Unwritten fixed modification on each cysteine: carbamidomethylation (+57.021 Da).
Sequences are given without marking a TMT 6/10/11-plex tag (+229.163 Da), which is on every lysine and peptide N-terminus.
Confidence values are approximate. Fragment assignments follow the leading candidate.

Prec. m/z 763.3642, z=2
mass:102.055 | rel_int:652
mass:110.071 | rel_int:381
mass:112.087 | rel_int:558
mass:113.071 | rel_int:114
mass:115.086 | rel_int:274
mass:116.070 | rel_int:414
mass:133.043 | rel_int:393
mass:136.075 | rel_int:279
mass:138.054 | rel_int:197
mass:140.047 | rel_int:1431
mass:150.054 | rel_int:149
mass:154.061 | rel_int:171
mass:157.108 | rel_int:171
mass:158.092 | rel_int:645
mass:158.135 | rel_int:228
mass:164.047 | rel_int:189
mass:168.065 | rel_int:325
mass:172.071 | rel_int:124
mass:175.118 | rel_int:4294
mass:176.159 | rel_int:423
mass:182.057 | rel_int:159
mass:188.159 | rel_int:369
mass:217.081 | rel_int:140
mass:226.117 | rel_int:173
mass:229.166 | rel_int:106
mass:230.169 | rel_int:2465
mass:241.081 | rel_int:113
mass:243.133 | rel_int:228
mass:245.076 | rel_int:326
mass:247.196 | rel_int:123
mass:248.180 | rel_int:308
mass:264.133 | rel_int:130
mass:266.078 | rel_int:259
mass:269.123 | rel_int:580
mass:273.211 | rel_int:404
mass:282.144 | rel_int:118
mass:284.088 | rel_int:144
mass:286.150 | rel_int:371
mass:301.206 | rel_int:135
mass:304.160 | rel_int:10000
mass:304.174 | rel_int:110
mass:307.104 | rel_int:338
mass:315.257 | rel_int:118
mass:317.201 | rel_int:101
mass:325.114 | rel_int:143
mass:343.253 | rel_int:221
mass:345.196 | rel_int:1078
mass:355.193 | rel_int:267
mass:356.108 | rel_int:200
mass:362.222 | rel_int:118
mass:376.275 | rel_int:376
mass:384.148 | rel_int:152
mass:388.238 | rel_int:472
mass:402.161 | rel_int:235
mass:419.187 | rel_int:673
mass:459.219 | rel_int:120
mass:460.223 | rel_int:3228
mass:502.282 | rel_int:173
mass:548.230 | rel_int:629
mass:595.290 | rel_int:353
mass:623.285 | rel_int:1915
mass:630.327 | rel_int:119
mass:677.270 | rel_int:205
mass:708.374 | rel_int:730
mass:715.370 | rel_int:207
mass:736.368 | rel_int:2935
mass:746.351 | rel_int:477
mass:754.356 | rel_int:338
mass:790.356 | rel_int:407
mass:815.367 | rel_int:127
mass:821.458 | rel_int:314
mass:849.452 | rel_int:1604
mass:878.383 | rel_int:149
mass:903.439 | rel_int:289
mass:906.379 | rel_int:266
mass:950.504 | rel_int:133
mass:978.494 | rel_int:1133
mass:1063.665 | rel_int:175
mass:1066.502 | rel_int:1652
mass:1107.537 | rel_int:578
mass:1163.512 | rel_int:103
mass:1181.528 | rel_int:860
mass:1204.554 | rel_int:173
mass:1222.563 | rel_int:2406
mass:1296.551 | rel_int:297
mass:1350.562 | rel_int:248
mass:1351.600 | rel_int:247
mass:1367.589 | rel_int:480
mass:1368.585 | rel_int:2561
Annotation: y1 +R at 175.12, y2 +E at 304.16, y3 +D at 419.19, y4 +E at 548.23, y5 +E at 677.27, y6 +L at 790.36, y7 +L at 903.44, y8 +Y at 1066.50, y9 +D at 1181.53, b1 +D at 345.20, b2 +D at 460.22, b3 +Y at 623.29, b4 +L at 736.37, b5 +L at 849.45, b6 +E at 978.49, b7 +E at 1107.54, b8 +D at 1222.56, b9 +E at 1351.60, y1-H2O at 157.11, y1-NH3 at 158.09, y2-H2O at 286.15, y3-NH3 at 402.16, y9-H2O at 1163.51, b8-H2O at 1204.55, a1 at 317.20, a3 at 595.29, a4 at 708.37, a5 at 821.46, a6 at 950.50, p-H2O^2+ at 754.36, ED-CO internal at 217.08, LE internal at 243.13, ED internal at 245.08, E immonium at 102.06, R-NH3 immonium at 112.09, Y immonium at 136.08, intact tag at 230.17
Best hit: DDYLLEEDER (confident)
Chemical formula: C62[13C]4H101N14[15N]O26
Theoretical neutral mass: 1524.7147 Da
Precursor mass error: -0.5 ppm
Intensity explained: 73%
Protein match: Ig-like domain-containing protein (NEMVEDRAFT_v1g80596, A7RGM0)
Organism: Nematostella vectensis
Measured neutral mass: 1524.714 Da
Residues whose order the peaks leave open: none

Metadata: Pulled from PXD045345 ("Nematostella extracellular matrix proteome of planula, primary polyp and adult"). Material from Nematostella vectensis was analysed. Sample conditions: material: decellularized mesoglea (extracellular matrix). Digestion protease: trypsin. Analysis was carried out on Q Exactive.